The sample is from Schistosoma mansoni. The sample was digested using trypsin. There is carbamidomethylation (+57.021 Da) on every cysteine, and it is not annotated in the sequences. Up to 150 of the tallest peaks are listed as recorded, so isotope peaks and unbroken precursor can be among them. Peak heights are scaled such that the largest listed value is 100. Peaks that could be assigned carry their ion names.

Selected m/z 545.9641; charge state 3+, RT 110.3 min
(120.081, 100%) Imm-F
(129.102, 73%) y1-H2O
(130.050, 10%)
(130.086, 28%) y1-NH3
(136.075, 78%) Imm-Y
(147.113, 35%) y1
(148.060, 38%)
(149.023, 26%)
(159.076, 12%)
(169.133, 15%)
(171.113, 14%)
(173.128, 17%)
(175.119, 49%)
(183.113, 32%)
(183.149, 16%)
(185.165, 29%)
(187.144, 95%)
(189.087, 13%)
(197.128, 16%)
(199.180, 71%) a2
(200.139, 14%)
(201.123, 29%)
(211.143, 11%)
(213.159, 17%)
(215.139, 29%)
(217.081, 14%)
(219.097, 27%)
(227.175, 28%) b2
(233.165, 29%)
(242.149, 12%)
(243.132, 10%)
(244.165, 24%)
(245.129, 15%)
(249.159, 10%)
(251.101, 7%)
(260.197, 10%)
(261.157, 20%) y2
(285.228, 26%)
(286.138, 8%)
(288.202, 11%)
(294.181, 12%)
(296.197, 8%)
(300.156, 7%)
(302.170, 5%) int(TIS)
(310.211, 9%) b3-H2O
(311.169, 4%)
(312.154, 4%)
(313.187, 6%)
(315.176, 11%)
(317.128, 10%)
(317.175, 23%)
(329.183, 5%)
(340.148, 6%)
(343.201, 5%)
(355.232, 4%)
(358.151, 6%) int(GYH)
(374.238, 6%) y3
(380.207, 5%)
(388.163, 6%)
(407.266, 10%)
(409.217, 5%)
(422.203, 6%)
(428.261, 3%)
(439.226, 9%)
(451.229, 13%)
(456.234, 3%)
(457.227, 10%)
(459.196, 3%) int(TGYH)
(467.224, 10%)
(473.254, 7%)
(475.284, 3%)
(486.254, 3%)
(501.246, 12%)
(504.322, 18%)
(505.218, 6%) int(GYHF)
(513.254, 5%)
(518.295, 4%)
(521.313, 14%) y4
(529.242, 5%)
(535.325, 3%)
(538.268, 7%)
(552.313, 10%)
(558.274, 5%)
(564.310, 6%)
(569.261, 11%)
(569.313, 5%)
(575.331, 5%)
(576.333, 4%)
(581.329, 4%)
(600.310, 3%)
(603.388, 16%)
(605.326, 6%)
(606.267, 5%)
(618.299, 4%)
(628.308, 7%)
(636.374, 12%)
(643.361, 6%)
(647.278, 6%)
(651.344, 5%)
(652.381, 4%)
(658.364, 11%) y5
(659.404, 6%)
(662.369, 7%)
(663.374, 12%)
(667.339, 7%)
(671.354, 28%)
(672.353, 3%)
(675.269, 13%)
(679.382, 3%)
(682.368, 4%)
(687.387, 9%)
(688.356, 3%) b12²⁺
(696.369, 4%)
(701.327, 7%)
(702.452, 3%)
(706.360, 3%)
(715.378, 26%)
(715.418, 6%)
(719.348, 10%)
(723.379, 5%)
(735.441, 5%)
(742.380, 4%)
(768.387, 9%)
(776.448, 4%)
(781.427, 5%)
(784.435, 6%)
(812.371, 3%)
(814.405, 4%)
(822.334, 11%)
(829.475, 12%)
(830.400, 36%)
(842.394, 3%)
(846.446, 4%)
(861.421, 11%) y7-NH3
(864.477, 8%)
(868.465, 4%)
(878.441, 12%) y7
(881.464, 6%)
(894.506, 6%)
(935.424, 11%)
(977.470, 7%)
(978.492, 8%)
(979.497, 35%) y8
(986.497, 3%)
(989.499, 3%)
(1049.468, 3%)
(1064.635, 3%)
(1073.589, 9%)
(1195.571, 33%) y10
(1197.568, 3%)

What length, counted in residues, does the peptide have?
Length: 14 residues.

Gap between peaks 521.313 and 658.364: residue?
That is a gap of 137.051, so it matches histidine (H) (residue mass 137.059).

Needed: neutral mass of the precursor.
It is 1634.870 Da, since (m/z − 1.00728) × 3 gives that value.

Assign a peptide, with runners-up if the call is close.
LLTISETGYHFLNK (near certain, 99%)

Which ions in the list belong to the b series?
b2 and b12.